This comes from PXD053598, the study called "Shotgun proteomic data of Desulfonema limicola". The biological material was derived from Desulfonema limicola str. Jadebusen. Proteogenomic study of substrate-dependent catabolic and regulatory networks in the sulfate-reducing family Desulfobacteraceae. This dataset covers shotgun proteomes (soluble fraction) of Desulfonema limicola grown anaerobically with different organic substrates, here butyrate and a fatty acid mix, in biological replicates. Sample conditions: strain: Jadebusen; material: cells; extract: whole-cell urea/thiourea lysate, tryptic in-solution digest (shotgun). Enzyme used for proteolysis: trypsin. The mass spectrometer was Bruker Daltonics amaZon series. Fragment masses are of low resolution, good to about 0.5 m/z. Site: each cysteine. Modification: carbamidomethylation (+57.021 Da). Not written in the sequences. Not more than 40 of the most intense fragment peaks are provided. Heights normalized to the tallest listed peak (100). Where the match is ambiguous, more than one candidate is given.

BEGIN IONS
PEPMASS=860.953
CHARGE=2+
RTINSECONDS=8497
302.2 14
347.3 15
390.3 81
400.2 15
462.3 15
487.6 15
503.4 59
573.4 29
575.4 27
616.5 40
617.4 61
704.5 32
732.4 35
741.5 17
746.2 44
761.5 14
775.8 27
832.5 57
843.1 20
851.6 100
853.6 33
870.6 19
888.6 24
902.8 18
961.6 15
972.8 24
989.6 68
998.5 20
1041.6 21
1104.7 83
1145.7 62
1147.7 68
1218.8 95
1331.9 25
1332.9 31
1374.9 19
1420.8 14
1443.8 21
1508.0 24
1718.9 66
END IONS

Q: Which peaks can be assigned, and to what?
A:
y3 +NEK: 390.3
y4 +I: 503.4
y5 +L: 616.5
y8 +PYI: 989.6
y9 +D: 1104.7
y11 +LD: 1332.9
y13++ +AS: 746.2
b3 +MVA: 302.2
b6 +SLD: 617.4
b7 +D: 732.4
b11: 1218.8
b12 +I: 1331.9
precursor-H2O++: 851.6

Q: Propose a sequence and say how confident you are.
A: MVASLDDPYILINEK
How sure: secure, 99%

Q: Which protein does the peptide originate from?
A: Chaperonin GroEL (groL, A0A975BD65), residues 210 to 224.

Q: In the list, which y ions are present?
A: y3, y4, y5, y8, y9, y11 and y13.

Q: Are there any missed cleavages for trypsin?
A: Zero.